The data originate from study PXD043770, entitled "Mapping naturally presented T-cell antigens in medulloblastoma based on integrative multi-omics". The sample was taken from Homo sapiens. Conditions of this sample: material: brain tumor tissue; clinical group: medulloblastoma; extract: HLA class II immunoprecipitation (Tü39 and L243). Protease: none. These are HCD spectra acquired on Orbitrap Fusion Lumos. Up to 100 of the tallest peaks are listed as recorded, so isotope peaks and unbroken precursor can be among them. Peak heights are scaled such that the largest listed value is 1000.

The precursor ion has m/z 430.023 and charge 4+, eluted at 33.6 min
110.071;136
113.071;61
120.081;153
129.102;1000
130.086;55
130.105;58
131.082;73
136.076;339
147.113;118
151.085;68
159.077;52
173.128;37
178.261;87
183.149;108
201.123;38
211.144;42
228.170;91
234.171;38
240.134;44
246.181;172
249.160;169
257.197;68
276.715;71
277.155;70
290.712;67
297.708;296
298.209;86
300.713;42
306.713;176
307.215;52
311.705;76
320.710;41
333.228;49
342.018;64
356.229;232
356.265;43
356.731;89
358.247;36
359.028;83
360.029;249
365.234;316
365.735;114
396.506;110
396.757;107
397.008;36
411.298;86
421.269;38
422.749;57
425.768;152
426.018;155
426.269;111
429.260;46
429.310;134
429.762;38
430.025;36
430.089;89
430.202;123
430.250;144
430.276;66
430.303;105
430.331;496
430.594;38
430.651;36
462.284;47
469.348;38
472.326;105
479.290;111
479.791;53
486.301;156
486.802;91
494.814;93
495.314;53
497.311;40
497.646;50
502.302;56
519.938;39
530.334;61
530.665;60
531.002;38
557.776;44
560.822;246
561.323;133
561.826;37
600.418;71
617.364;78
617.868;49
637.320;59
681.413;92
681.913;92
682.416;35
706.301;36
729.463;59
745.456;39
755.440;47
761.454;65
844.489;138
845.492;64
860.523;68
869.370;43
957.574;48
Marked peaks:
136.08 → imm Y
365.23 → y6²⁺
560.82 → y9²⁺
356.23 → y6-H2O²⁺
486.30 → b8-NH3²⁺
426.02 → prec-NH3⁴⁺ 13C
425.77 → prec-NH3⁴⁺
844.49 → y7
561.32 → y9²⁺ 13C
365.74 → y6²⁺ 13C
426.27 → prec-NH3⁴⁺ 13C2
479.29 → y8²⁺
472.33 → y4
494.81 → b8²⁺
681.41 → y11²⁺
681.91 → y11²⁺ 13C
228.17 → b2
486.80 → b8-NH3²⁺ 13C
356.73 → y6-H2O²⁺ 13C
617.36 → y10²⁺
600.42 → y5
290.71 → b5-NH3²⁺
845.49 → y7 13C
530.33 → y13³⁺
530.67 → y13³⁺ 13C
729.46 → y6
422.75 → y7²⁺
495.31 → b8²⁺ 13C
479.79 → y8²⁺ 13C
497.65 → y12³⁺ 13C
617.87 → y10²⁺ 13C
957.57 → y8
356.27 → b3
211.14 → b2-NH3
300.71 → y5²⁺
497.31 → y12³⁺
745.46 → y12²⁺
531.00 → y13³⁺ 13C2
234.17 → b4-NH3²⁺
469.35 → int(VKKI)
561.83 → y9²⁺ 13C2
430.03 → prec⁴⁺
682.42 → y11²⁺ 13C2
Proposed peptide: KVKKIYLDEKRLLA (confidence 0.99)
PTMs: none | Elemental formula: C80H141N21O20 | Explained intensity: 40% | Bonds covered: 10 of 13 | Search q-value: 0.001 | Protein: SPARC-like protein 1 (SPARCL1, Q14515) | Position in protein: 556-569 | Organism: Homo sapiens | Precursor neutral mass: 1716.063 Da